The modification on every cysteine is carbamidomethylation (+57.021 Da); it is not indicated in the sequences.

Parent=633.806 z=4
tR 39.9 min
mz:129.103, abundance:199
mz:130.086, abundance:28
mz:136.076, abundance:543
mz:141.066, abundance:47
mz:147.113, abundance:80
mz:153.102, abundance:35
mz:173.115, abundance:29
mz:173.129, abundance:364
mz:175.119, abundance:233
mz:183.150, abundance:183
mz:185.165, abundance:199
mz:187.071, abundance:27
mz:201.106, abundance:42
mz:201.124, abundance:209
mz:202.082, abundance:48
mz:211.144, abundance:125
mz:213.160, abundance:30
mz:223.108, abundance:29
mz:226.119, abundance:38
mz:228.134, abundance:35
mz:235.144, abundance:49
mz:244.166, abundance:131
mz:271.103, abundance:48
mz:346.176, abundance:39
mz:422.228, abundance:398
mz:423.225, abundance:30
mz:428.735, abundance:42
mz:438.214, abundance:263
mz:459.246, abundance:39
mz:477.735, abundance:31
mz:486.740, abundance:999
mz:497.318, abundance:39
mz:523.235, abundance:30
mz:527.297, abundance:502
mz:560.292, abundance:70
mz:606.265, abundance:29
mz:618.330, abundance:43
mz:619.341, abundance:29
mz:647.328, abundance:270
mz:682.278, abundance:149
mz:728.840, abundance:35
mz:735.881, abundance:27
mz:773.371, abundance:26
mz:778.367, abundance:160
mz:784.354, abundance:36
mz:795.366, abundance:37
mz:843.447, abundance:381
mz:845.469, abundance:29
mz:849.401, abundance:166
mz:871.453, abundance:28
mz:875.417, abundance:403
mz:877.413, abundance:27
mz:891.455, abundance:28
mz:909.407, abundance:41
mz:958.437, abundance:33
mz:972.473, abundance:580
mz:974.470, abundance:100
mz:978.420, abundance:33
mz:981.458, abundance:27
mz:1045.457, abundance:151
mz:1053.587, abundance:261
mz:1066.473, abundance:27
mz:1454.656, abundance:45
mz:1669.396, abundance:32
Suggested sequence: LSYPSHSSADINSSLPPMSTFHR with an M+1 precursor (90%)
Molecular formula: C110H167N31O36S
Theoretical neutral mass: 2530.1911 Da
Matched intensity: 57%
Residues the ladder does not order: L1-S2, Y3-D10, I11-L15, F21-H22
Peaks accounted for:
y_8^2 486.740
y_8 972.473
Y immonium 136.076
y_7 875.417
a_2 173.129
y_5 647.328
y_7^2 438.214
y_1 175.119
b_2 201.124
int LP-CO 183.150
y_6 778.367
b_10 1045.457
int LP 211.144
y_4 560.292
int NS 202.082
b_3-H2O 346.176
y_3 459.246
int IN 228.134
y_8-H2O^2 477.735
b_10^2 523.235
int AD 187.071

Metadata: Sampled organism(s): Homo sapiens. Digested with trypsin. The method of fragmentation was HCD.